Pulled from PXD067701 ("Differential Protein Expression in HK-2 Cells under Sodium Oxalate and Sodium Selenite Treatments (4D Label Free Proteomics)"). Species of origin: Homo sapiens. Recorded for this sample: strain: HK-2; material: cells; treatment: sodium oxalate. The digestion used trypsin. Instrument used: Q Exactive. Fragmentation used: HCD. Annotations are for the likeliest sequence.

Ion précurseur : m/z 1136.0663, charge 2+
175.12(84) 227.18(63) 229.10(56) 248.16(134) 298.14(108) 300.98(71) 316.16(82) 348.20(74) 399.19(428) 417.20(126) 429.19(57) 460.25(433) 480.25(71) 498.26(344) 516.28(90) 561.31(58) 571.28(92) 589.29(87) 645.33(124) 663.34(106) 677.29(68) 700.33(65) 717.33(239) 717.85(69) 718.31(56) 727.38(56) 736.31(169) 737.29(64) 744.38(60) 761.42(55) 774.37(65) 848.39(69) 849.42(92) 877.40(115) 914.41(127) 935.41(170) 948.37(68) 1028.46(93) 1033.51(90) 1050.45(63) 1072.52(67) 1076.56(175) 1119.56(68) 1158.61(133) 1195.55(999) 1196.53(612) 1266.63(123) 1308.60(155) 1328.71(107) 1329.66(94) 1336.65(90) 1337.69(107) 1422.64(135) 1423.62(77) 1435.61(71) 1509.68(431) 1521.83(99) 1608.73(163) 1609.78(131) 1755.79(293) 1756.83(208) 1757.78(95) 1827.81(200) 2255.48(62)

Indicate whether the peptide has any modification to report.
None.

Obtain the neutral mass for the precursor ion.
Neutral mass: 2270.118 Da; formula: (m/z − 1.00728) × 2.

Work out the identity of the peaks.
248.16 = y2 | 460.25 = y4 | 589.29 = y5 | 717.33 = y6 | 848.39 = y7 | 935.41 = y8 | 1195.55 = y10 | 1308.60 = y11 | 1422.64 = y12 | 1509.68 = y13 | 1608.73 = y14 | 417.20 = b4 | 516.28 = b5 | 663.34 = b6 | 1076.56 = b10 | 571.28 = y5-H2O | 298.14 = b3-H2O | 399.19 = b4-H2O | 498.26 = b5-H2O | 645.33 = b6-H2O | 744.38 = b7-H2O | 348.20 = int TVF

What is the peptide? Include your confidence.
DSITVFVSNLPYSMQEPDTK
Confidence in the match: 99%